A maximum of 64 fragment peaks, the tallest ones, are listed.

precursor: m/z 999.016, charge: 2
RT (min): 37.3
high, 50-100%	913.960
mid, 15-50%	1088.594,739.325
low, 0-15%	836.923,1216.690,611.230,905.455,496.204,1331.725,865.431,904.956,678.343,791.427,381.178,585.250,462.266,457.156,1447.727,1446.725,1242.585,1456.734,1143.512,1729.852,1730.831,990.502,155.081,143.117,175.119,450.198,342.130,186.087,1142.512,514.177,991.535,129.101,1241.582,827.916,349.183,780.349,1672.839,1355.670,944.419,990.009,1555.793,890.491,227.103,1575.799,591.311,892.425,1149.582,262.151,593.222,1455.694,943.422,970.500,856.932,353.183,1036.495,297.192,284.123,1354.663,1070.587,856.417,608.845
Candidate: GLPGPEDDKPTVISELSSR
Reliability: 99%
Formula: C85H141N23O32
Theoretical neutral mass: 1996.0113 Da
Matched intensity: 83%
Measured neutral mass: 1996.017 Da
Order not shown by the fragments: none
Peak labels:
175.12  y1
262.15  y2
349.18  y3
462.27  y4
591.31  y5
678.34  y6
791.43  y7
890.49  y8
991.54  y9
1088.59  y10
1216.69  y11
608.85  y11^2
1331.73  y12
1446.73  y13
1575.80  y14
1672.84  y15
836.92  y15^2
1729.85  y16
865.43  y16^2
913.96  y17^2
970.50  y18^2
1070.59  y10-18
827.92  y15-18^2
856.42  y16-18^2
904.96  y17-18^2
905.46  y17-17^2
143.12  a2
990.01  p-18^2
990.50  p-17^2
155.08  internal PG
227.10  internal PE
284.12  internal GPE
342.13  internal PED
381.18  internal PGPE
457.16  internal PEDD
496.20  internal PGPED
585.25  internal PEDDK
611.23  internal PGPEDD
1447.73  y13+i

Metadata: Conditions of this sample: run type: standard. Which fragmentation method? HCD. No biological sample was used; the peptides were synthesised.